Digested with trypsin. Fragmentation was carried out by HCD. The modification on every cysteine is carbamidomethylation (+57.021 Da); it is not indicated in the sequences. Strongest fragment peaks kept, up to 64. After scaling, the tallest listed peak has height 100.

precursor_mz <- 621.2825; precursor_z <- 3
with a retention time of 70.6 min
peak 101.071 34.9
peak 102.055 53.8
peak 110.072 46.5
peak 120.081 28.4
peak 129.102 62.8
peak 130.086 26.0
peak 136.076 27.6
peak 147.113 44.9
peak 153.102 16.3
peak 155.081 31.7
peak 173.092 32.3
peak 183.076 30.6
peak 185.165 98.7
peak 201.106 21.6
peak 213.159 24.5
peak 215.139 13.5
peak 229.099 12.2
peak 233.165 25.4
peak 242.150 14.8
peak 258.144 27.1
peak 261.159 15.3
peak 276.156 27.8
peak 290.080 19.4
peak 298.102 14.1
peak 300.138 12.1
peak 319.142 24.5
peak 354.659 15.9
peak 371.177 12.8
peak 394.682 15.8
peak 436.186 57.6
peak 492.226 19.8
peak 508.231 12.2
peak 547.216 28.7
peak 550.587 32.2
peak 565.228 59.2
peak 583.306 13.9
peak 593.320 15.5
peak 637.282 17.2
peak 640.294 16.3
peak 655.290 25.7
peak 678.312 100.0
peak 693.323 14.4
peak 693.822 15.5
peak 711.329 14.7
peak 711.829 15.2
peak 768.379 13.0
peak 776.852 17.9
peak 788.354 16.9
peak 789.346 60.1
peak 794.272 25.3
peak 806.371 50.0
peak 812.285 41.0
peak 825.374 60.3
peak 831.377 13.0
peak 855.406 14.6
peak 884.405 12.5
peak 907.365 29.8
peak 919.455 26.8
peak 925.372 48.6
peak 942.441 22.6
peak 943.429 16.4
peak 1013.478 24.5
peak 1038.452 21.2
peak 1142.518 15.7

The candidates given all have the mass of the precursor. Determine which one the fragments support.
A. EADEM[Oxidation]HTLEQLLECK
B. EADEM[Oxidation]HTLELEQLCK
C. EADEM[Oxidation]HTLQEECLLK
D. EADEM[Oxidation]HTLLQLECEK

D
Matched ions (b and y): 4 for A, 3 for B, 3 for C and 8 for D.

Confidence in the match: 99%
Identified fragments:
| m/z | ion |
|---|---|
| 101.07 | imm. Q |
| 102.06 | a1 |
| 110.07 | imm. H |
| 129.10 | y1-18 |
| 130.09 | y1-17 |
| 147.11 | y1 |
| 173.09 | a2 |
| 183.08 | b2-18 |
| 215.14 | int(TL) |
| 242.15 | int(LQ) |
| 258.14 | y2-18 |
| 276.16 | y2 |
| 290.08 | int(EC) |
| 298.10 | b3-18 |
| 394.68 | y6-18^2 |
| 436.19 | y3 |
| 547.22 | y4-18 |
| 565.23 | y4 |
| 678.31 | y5 |
| 788.35 | y6-18 |
| 789.35 | y6-17 |
| 806.37 | y6 |
| 812.29 | b7-18 |
| 831.38 | y13^2 |
| 919.46 | y7 |
| 925.37 | b8-18 |
| 1038.45 | b9-18 |